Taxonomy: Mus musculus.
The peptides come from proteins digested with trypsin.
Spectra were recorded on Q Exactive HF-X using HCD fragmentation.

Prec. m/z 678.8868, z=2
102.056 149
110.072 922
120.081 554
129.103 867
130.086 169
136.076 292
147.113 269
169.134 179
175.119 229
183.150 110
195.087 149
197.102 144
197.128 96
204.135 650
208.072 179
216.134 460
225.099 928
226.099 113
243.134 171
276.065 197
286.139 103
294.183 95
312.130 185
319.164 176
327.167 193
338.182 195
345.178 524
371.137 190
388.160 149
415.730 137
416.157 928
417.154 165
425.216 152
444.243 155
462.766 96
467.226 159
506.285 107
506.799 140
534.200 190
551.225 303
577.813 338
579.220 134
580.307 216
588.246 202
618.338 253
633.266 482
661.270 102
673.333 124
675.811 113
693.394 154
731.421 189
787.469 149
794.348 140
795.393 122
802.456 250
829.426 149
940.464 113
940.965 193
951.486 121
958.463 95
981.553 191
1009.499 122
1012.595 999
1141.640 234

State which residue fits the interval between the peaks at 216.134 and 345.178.
Gap of 129.044 observed, consistent with residue mass 129.043 for glutamate (E).

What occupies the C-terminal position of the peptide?
Arginine, symbol R.

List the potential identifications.
SKEPIALGTWVR (0.99)

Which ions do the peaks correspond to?
102.056 -> immonium E, 175.119 -> y1, 216.134 -> b2, 327.167 -> b3-H2O, 345.178 -> b3, 506.799 -> y9++, 618.338 -> y5, 731.421 -> y6, 802.456 -> y7, 1012.595 -> y9, 1141.640 -> y10